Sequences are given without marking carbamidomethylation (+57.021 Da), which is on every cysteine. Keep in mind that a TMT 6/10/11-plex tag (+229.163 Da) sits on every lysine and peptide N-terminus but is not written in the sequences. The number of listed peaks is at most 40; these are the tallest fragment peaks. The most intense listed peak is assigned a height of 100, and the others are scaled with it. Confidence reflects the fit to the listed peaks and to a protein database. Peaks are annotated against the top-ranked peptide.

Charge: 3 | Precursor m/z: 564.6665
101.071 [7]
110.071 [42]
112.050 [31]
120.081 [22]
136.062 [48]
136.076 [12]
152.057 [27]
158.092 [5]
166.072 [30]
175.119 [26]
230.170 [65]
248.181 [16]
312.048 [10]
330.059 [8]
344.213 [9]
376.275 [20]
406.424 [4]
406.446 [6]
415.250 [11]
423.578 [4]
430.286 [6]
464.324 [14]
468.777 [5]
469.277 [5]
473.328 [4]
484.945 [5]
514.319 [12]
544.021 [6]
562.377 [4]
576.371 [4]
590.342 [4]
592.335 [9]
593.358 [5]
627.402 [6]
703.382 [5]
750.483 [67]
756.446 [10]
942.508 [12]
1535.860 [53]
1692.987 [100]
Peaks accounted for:
* 175.119 = y1 +R
* 750.483 = y4 +FAK
* 468.777 = y6(2+) +AD
* 344.213 = b1 +N
* 415.250 = b2 +A
* 514.319 = b3 +V
* 627.402 = b4 +L
* 756.446 = b5 +E
* 942.508 = b7 +AD
* 158.092 = y1-NH3
* 576.371 = FAK internal
* 120.081 = imm. F
* 230.170 = tag ion
* 469.277 = y6(2+) isotope
Top hit: NAVLEADFAKR
Reliability: 99%
Lower-ranked matches: none found
Modified residues: only the fixed ones; Matched intensity: 35%; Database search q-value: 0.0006; From protein: Proteasome subunit beta type-7 (PSMB7, Q99436); Location: 22-32; Taxon: Homo sapiens; Neutral mass: 1690.978 Da

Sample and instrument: The material is from Homo sapiens. The sample: material: esophageal biopsy; multiplexed: Barrett's esophagus, paired adjacent normal and non-Barrett's control biopsies. Protein digestion was performed with trypsin. Analysis was carried out on Q Exactive HF-X. The software merged each recognised isotope cluster into one peak at charge 1.